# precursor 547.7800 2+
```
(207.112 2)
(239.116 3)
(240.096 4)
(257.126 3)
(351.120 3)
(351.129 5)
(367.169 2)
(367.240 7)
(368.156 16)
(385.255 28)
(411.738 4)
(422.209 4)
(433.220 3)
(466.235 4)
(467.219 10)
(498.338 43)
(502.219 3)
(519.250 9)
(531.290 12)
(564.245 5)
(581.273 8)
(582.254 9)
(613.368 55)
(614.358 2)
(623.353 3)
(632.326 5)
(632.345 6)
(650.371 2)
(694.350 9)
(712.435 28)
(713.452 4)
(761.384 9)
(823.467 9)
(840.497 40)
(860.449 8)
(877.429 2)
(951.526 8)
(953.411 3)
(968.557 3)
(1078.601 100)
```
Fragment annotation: 519.25 = y5, 632.35 = y6 +L, 761.38 = y7 +E, 860.45 = y8 +V, 502.22 = y5-NH3, 422.21 = y8-NH3^2, 207.11 = a2
Candidates:
1. SFVELSGAER, probability 90%
PTMs: none
Molecular formula: C47H75N13O17
Calculated monoisotopic mass: 1093.5404 Da
Error: +4.6 ppm
Matched intensity: 8%
Cleavages seen: 4 of 9
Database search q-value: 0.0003
Protein match: Nuclear pore complex protein Nup160 (NUP160, Q12769)
Neutral mass: 1093.545 Da

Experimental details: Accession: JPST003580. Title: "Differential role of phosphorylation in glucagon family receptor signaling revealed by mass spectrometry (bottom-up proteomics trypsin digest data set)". Organism: Homo sapiens. The study asks which C-terminal tail residues of glucagon-family class B1 GPCRs (GCGR, GIPR, GLP-1R) become phosphorylated after agonist stimulation. In this bottom-up dataset, HEK293-derived cells transiently expressing FLAG-tagged GCGR or GIPR were stimulated for 10 min with 1 µM native peptide agonist or DMSO vehicle. In a further GCGR experiment, cells were treated with a biotinylated agonist or antagonist and the receptor was enriched on streptavidin. Receptors were immunoprecipitated or enriched and digested with trypsin for phosphopeptide quantification. Recorded for this sample: strain: FreeStyle 293-F; material: cells; treatment: biotinylated GCGR antagonist; dose: 1 µM; time: 10 min. Digestion of the proteins employed trypsin.